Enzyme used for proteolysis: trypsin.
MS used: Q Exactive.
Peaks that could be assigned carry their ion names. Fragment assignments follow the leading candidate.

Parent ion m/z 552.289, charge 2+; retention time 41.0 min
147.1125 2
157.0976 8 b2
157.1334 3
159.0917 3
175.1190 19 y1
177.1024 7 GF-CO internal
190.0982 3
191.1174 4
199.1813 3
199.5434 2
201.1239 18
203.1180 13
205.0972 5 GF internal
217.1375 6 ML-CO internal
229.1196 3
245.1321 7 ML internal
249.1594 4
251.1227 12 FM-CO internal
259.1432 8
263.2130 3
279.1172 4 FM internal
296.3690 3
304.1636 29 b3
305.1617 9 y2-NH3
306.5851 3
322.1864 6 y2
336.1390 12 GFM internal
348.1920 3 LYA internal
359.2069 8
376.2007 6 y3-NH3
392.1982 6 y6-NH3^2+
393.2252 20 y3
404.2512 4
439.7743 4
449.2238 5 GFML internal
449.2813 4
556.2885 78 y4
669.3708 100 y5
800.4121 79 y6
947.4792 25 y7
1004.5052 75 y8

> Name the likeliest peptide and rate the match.
VGFMLYAFR [99%]

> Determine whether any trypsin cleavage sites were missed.
None were missed.

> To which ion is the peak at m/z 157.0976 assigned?
m/z 157.0976 = b2; the first 2 residues (VG), charge 1+.